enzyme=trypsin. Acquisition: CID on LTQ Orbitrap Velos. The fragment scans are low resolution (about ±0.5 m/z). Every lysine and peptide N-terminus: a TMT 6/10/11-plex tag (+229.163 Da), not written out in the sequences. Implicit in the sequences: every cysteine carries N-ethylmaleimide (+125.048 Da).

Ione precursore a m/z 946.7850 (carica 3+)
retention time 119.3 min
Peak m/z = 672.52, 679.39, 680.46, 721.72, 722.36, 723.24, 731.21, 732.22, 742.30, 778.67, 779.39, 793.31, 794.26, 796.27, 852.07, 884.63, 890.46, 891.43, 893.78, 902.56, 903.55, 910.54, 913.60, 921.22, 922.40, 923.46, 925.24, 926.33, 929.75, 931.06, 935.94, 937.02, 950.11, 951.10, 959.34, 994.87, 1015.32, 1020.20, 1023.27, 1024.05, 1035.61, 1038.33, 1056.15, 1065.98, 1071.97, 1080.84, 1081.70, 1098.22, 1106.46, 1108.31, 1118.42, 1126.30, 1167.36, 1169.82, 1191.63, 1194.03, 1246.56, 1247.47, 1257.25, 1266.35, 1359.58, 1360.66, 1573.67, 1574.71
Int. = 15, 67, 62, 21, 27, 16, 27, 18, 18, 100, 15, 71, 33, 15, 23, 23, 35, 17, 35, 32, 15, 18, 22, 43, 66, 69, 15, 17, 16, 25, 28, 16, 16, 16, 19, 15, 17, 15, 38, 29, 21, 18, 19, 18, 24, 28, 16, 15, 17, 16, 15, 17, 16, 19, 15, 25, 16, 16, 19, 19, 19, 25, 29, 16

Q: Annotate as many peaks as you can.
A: 679.39 y5 | 793.31 y6 +N | 922.40 y7 +E | 1035.61 y8 +L | 890.46 b6 | 1118.42 b7 +C | 1246.56 b8 +Q | 1359.58 b9 +L | 1573.67 b11 +TL | 902.56 b13++ +ET | 1023.27 b15++ +LE | 1080.84 b16++ +N | 1194.03 b18++ +PE | 1360.66 y11-H2O | 742.30 b5-NH3 | 778.67 b11-H2O++ | 950.11 b14-H2O++ | 852.07 b12++ or y14-H2O++ | 794.26 y6 iso1 | 891.43 b6 iso1 | 1574.71 b11 iso1

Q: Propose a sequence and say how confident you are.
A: ENQASMCQLTLETLENPEFMR
Certainty: 99%
Competing matches: none found